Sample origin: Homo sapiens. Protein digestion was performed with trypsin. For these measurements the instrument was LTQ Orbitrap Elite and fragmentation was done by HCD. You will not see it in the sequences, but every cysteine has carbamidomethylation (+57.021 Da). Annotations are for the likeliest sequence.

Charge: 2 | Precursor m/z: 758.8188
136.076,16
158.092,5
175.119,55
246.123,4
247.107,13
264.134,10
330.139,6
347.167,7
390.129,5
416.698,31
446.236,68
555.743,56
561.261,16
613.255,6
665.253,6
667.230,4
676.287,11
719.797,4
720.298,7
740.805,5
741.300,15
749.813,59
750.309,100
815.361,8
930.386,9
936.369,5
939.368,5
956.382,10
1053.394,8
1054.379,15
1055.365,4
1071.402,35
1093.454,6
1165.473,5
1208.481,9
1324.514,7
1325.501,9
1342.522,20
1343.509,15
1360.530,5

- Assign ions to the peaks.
    175.12 y1 +R
  347.17 y3 +GD
  446.24 y4 +V
  561.26 y5 +D
  676.29 y6 +D
  416.70 y7++ +R
  555.74 y9++ +YD
  613.26 y10++ +D
  956.38 b7
  1071.40 b8 +D
  1342.52 b11 +VGD
  158.09 y1-NH3
  330.14 y3-NH3
  815.36 y7-NH3
  930.39 y8-NH3
  1093.45 y9-NH3
  1208.48 y10-NH3
  390.13 b3-NH3
  667.23 b5-H2O
  1053.39 b8-H2O
  1054.38 b8-NH3
  1324.51 b11-H2O
  1325.50 b11-NH3
  264.13 a2
  749.81 precursor-H2O++
  750.31 precursor-NH3++
  136.08 Imm-Y

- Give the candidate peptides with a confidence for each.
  {"QYDYDRDDVGDR": "high, 99%"}

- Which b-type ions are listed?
  b7, b8 and b11.

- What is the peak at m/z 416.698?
  The peak at m/z 416.698 is the ion y7++, which here means the last 7 residues (RDDVGDR), charge 2+.

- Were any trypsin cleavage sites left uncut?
  1 in total, after R6.

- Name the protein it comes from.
  Thrombospondin-1 (THBS1, P07996), residues 762 to 773.